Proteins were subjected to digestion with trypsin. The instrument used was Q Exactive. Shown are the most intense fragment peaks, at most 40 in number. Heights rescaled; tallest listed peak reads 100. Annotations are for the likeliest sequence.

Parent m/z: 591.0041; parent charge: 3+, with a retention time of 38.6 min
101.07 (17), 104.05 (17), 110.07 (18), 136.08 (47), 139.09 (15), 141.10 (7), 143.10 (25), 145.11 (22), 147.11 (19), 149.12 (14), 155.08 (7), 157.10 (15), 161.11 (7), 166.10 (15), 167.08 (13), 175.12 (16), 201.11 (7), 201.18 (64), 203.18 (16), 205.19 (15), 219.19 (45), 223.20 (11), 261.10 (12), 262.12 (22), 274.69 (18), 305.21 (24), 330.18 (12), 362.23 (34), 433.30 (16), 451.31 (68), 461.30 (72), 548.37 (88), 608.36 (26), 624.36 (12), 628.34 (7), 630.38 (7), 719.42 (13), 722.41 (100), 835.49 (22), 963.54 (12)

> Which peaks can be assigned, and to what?
451.31: y1, 548.37: y2, 274.69: y2(2+), 362.23: b1, 461.30: b2, 608.36: b3, 722.41: b4, 835.49: b5, 963.54: b6, 433.30: a2, 262.12: int(FN), 101.07: imm. Q, 104.05: imm. M, 305.21: whole tag

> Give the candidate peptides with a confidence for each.
(+304.21)-GVFNIQMEPK(+304.21) [confident, 99%]